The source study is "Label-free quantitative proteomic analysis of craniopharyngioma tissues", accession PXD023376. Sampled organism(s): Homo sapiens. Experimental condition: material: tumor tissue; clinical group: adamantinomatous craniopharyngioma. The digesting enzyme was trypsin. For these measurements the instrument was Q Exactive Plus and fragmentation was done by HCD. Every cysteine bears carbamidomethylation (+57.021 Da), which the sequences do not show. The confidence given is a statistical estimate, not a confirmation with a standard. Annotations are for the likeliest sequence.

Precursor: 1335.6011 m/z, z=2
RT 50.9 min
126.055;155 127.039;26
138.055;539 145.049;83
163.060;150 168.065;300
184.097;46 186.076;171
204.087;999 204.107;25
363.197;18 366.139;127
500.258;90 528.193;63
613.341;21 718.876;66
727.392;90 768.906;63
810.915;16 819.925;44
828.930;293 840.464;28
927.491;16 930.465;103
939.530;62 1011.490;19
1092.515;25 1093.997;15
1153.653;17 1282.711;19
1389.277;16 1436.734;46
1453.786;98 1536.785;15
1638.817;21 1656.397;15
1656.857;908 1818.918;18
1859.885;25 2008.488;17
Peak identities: 363.20 (y3), 500.26 (y4), 613.34 (y5), 840.46 (y7), 939.53 (y8), 1153.65 (y10), 1282.71 (y11), 138.06 (ox HexNAc fragment), 168.07 (ox HexNAc-2H2O), 186.08 (ox HexNAc-H2O), 204.09 (ox HexNAc), 366.14 (ox HexHexNAc), 528.19 (ox Hex2HexNAc), 727.39 (Y0^2+), 828.93 (Y1^2+), 930.47 (Y2^2+), 1011.49 (Y3^2+), 1092.52 (Y4^2+), 1453.79 (Y0), 1656.86 (Y1)
Candidate sequences:
1. GN(HexNAc2Hex5)ETIVNLIHSTR	highly likely, 90%
Modifications: an N-glycan of composition HexNAc2Hex5 on N2; Formula: C107H180N22O56; Calculated mass: 2669.1914 Da; Backbone bonds with an ion: 7 of 12; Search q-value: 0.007; From protein: Carboxypeptidase E (CPE, P16870); Position in protein: 138-150; Precursor neutral mass: 2669.188 Da; Order not shown by the fragments: G1-N2, T4-I5, N7-L8, S11-R13